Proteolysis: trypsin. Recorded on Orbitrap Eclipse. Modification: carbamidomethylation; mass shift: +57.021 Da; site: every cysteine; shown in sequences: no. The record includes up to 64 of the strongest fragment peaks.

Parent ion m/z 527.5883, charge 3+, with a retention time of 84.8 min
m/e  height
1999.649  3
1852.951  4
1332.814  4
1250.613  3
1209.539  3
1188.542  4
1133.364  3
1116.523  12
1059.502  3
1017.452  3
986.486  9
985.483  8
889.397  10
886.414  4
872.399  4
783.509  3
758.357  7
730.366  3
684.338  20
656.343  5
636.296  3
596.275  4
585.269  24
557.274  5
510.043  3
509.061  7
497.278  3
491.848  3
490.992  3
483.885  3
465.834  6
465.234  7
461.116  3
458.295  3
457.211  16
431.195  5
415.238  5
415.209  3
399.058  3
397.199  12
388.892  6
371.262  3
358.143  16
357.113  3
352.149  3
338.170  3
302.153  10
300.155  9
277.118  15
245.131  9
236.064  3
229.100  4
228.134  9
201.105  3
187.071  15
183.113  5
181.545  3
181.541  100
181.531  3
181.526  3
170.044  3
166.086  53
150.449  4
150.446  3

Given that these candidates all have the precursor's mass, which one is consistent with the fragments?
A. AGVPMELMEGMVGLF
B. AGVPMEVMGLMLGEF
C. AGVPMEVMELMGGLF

The answer is B, AGVPMEVMGLMLGEF.

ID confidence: 99%
Labelled peaks: 166.086 is y1, 228.134 is b3, 277.118 is y2-18, 300.155 is int. LGE, 302.153 is int. MGL, 352.149 is y3, 358.143 is int. PME, 415.238 is int. GLML, 431.195 is int. MLGE, 457.211 is int. VPME, 465.234 is y4, 557.274 is a6, 585.269 is b6, 596.275 is y5, 656.343 is a7, 684.338 is b7, 872.399 is b9, 985.483 is b10, 986.486 is b10 13C, 1116.523 is b11